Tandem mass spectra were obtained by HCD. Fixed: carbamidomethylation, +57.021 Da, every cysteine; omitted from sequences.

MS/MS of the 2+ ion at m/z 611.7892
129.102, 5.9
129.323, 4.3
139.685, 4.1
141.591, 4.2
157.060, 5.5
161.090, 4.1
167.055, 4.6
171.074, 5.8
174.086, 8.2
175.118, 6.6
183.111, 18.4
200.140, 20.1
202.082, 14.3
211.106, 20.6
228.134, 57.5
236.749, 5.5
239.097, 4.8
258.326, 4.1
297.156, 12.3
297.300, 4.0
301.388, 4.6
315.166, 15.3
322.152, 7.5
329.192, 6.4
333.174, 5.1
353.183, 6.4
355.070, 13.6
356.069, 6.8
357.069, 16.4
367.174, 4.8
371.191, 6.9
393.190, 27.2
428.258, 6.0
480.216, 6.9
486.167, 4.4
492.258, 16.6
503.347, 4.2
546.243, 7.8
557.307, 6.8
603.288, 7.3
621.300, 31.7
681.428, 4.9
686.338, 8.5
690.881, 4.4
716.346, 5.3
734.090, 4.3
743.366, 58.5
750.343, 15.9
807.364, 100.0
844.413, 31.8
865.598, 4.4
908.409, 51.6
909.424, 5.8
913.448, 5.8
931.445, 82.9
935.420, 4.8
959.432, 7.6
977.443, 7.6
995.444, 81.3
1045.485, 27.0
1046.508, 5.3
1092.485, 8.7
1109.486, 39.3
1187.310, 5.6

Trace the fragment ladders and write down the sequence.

The neutral mass of the precursor (m/z 611.7892, 2+) is 1221.564 Da.

Here is the y series, read from the C-terminus and starting from water plus a proton (19.018):
y1 175.118: +156.100 = R
y2 322.152: +147.034 = M(+15.99)
y3 393.190: +71.038 = A
y4 492.258: +99.068 = V
y5 621.300: +129.042 = E
y6 750.343: +129.043 = E
y7 807.364: +57.021 = G
y8 908.409: +101.045 = T
y9 995.444: +87.035 = S
y10 1109.486: +114.042 = N
MH+ minus the last y ion: 113.09 = L/I

b series (read from the N-terminus; start 1.007, a proton):
b2 228.134: +227.127 = a gap that fits A + R, or L/I + N, or Q + V (order open)
b3 315.166: +87.032 = S

Result: INSTGEEVAM(ox)R, 1221.566 Da (calculated). The steps do not tell L from I, so the letters chosen there are not shown by the ladders.

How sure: 0.99
Marked peaks: 174.086 internal-NS-28; 175.118 y1; 200.140 a2; 202.082 internal-NS; 211.106 b2-17; 228.134 b2; 297.156 b3-18; 315.166 b3; 322.152 y2; 329.192 y3-64; 393.190 y3; 428.258 y4-64; 492.258 y4; 546.243 y10-18^2; 621.300 y5; 743.366 y7-64; 750.343 y6; 807.364 y7; 844.413 y8-64; 908.409 y8; 931.445 y9-64; 995.444 y9; 1045.485 y10-64; 1109.486 y10